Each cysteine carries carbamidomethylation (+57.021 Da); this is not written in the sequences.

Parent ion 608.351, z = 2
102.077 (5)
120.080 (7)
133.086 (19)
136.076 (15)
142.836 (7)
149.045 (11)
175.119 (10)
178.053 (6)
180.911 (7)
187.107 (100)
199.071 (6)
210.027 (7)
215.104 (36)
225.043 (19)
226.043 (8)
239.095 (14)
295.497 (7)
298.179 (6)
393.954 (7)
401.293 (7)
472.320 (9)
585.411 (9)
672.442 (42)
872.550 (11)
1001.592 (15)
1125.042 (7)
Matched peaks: 175.119 y1 | 187.107 a2 | 215.104 b2 | 401.293 y3 | 472.320 y4 | 585.411 y5 | 672.442 y6 | 872.550 y8 | 1001.592 y9
Candidate: DVESLSLAILR
Confidence: 99%
Formula: C53H94N14O18
Monoisotopic mass: 1214.6871 Da
Explained intensity: 60%
Bonds covered: 7 of 10
Measured neutral mass: 1214.687 Da
Stretches of unproven order: D1-V2, S4-L5

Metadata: Proteins were subjected to digestion with trypsin. Spectra were acquired on Orbitrap Fusion. Fragment peaks have been charge-reduced to 1+ wherever their charge could be determined.